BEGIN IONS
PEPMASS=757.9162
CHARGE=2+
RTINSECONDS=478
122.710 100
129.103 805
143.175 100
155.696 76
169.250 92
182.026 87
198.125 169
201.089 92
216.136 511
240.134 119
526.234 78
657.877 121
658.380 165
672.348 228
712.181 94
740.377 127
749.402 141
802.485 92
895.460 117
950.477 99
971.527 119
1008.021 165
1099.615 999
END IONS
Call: AESKPAEVRESIAK
Chance of being right: 0.60
Competing matches: none
Observed mass: 1513.818 Da
Fragment matches: 802.485: y7 | 1099.615: y10 | 657.877: y12++ | 201.089: b2 | 129.103: y1-H2O | 749.402: precursor-NH3++ | 658.380: y12++ M+1

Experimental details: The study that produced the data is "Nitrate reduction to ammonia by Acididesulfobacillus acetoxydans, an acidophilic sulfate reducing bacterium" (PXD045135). This sample is of Acididesulfobacillus acetoxydans origin. The sample: strain: DSM 29876; material: cells; medium: anoxic basal medium with glycerol and yeast extract; time: mid-exponential phase; treatment: sulfate as electron acceptor (20 mM sulfate). The proteins had been digested by trypsin. Spectra were acquired by HCD fragmentation; the instrument was Orbitrap Exploris 480.